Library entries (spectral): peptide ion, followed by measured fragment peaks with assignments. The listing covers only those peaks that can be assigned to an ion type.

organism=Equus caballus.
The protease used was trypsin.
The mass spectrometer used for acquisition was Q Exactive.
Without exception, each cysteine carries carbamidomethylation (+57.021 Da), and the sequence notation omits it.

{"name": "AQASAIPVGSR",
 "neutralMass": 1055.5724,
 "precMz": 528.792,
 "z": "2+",
 "peaks": [[158.092, 11.0, "y1-NH3"], [172.107, 13.3, "a2"], [175.118, 35.3, "y1"], [183.076, 64.2, "b2-NH3"], [200.102, 97.0, "b2"], [212.102, 23.5, "ASA-H2O internal"], [230.112, 12.3, "ASA internal"], [271.139, 11.9, "b3"], [341.145, 7.4, "b4-NH3"], [498.266, 27.0, "y5-NH3"], [515.292, 100.0, "y5"], [628.376, 18.3, "y6"], [699.413, 23.2, "y7"], [786.442, 41.7, "y8"], [857.480, 82.8, "y9"]]}
Estimated probability: 99%